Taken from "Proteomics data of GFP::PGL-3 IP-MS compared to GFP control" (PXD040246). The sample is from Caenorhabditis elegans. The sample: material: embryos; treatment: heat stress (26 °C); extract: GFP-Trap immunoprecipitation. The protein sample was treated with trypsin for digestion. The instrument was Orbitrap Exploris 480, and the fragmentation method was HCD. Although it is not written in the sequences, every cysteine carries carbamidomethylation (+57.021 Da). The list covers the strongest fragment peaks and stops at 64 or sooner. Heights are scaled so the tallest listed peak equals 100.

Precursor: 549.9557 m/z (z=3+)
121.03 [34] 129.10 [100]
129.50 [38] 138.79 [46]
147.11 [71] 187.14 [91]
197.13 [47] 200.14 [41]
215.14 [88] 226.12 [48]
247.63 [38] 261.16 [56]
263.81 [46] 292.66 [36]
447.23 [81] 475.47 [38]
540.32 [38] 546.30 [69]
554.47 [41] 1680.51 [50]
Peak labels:
| m/z | ion |
|---|---|
| 147.11 | y1 |
| 261.16 | y2 |
| 447.23 | y3 |
| 546.30 | y4 |
| 215.14 | b2 |
| 129.10 | y1-H2O |
| 197.13 | b2-H2O |
| 187.14 | a2 |
Best match: LTTLLGNM[Oxidation]QNVWNK
Assignment confidence: 0.90
Modified residues: oxidation on M8; Formula: C72H118N20O22S; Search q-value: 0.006; Protein's organism: Caenorhabditis elegans; Observed mass: 1646.845 Da